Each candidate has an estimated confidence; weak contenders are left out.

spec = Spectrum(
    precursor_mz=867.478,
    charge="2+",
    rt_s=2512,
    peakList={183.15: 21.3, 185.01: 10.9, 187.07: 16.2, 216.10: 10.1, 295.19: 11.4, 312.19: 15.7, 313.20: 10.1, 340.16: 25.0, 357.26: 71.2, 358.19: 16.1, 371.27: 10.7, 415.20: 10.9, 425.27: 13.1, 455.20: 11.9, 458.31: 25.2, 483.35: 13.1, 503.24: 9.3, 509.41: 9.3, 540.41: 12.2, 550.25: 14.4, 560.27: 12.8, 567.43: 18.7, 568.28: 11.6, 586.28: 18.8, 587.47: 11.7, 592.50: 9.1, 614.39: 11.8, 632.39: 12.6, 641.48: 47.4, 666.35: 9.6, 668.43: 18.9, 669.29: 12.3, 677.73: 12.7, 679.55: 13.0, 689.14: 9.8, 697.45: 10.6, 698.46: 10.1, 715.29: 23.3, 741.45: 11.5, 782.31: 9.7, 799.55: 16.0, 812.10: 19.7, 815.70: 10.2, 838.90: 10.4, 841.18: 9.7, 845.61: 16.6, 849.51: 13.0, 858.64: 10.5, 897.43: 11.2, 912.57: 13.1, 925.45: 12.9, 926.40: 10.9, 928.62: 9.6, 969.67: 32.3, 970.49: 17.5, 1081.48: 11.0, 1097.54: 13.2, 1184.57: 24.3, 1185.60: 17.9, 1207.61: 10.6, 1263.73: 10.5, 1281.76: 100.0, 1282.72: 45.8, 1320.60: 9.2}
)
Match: [-17.0265]-QEVLPSQGLMTPIPIK
Confidence: very strong, 99%
Modifications: cyclisation to pyroglutamate on the N-terminus
Elemental formula: C79H132N18O23S
Theoretical neutral mass: 1732.9433 Da
Explained intensity: 51%
Bond coverage: 11 of 15
Neutral mass: 1732.941 Da
Order not fixed by the main ion series: E2-V3, P12-I13, P14-K16
Interpreted peaks:
- a3, 312.19
- b3, 340.16
- y3, 357.26
- y3 M+1, 358.19
- a4, 425.27
- b5, 550.25
- y5, 567.43
- y12^2+, 641.48
- y6, 668.43
- y7, 799.55
- y15^2+, 812.10
- prec-H2O^2+, 858.64
- y8, 912.57
- y9, 969.67
- y9 M+1, 970.49
- y10, 1097.54
- y11, 1184.57
- y11 M+1, 1185.60
- y12-H2O, 1263.73
- y12, 1281.76
- y12 M+1, 1282.72

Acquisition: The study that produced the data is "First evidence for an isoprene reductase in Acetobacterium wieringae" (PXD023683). Experimental condition: organism: enrichment culture (Acetobacterium wieringae and Comamonas sp.); material: cells; medium: H2/bicarbonate minimal medium; treatment: no isoprene; time: 10 days. Proteins were subjected to digestion with trypsin. Acquired on Orbitrap Fusion Lumos with HCD. Fragment masses are of low resolution, good to about 0.5 m/z.